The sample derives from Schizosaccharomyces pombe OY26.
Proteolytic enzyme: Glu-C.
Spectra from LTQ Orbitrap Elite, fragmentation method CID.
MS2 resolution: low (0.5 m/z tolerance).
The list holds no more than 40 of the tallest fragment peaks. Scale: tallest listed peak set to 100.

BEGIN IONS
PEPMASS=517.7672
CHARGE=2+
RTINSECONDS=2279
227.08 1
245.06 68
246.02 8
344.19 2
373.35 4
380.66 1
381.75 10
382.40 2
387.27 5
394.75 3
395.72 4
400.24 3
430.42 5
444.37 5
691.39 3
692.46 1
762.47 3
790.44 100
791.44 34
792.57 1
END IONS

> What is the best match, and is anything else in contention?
{"RKDQYVPE": "confident, 99%"}

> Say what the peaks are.
245.06 = y2, 344.19 = y3, 400.24 = b3, 691.39 = b5, 790.44 = b6, 395.72 = b6++, 444.37 = b7++, 227.08 = y2-H2O, 762.47 = a6, 692.46 = b5 isotope, 791.44 = b6 isotope

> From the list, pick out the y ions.
y2 and y3.

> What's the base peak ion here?
Peak m/z 790.44 -> b6: the first 6 residues (RKDQYV), charge 1+.

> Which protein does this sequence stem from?
Small ribosomal subunit protein eS17A (rps1701, O42984), residues 80 to 87; the same sequence is also encoded elsewhere (other genes: 1).

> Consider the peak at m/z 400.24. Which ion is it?
The ion b3 accounts for m/z 400.24: the first 3 residues (RKD), charge 1+.